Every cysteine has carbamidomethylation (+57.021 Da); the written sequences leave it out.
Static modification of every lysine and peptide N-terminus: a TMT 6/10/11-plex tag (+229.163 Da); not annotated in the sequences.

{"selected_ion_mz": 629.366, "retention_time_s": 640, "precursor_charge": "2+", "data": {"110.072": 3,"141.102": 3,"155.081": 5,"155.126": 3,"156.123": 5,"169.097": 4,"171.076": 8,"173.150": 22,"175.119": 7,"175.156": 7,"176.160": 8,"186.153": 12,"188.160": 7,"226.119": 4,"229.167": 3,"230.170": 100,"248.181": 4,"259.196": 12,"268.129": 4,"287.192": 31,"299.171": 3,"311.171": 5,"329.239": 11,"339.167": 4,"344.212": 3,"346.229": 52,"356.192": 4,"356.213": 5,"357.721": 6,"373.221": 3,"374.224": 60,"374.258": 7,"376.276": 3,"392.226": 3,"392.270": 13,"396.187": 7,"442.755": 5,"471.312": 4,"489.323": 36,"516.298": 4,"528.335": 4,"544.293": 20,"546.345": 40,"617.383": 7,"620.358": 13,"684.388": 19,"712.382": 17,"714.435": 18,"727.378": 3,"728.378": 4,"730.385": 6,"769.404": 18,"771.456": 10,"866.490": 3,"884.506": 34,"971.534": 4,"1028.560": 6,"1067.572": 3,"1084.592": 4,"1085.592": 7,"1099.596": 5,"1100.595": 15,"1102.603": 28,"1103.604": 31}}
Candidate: GSP(ox)GPAGP(ox)K (probable)
Modified residues: oxidation on P3 and oxidation on P8; Theoretical neutral mass: 1256.7130 Da; Share of listed intensity explained: 69%; Bond coverage: 8 of 8; Protein match: Collagen alpha-1(I) chain (COL1A1, P02452); Protein positions: 512-520; Measured neutral mass: 1256.717 Da; Stretches of unproven order: none
Explained peaks: 376.276 = y(1) | 489.323 = y(2) | 546.345 = y(3) | 617.383 = y(4) | 714.435 = y(5) | 357.721 = y(5)²⁺ | 771.456 = y(6) | 884.506 = y(7) | 442.755 = y(7)²⁺ | 971.534 = y(8) | 287.192 = b(1) | 374.224 = b(2) | 544.293 = b(4) | 712.382 = b(6) | 769.404 = b(7) | 471.312 = y(2)-H2O | 528.335 = y(3)-H2O | 356.213 = b(2)-H2O | 259.196 = a(1) | 346.229 = a(2) | 516.298 = a(4) | 684.388 = a(6) | 620.358 = precursor-H2O²⁺ | 141.102 = internal-PA-CO | 155.081 = internal-GP | 169.097 = internal-PA | 171.076 = internal-P(ox)G | 226.119 = internal-GPA | 268.129 = internal-P(ox)GP | 339.167 = internal-P(ox)GPA | 396.187 = internal-P(ox)GPAG | 230.170 = whole tag

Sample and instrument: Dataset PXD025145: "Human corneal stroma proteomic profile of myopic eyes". Biological source: Homo sapiens. Conditions of this sample: run type: fraction series; material: corneal stroma tissue (surgical lenticule); clinical group: myopia; tmt channels: low myopia (3 pools) and high myopia (3 pools); fraction: fraction 8. Digestion protease: trypsin. Spectra were recorded on Q Exactive using HCD fragmentation.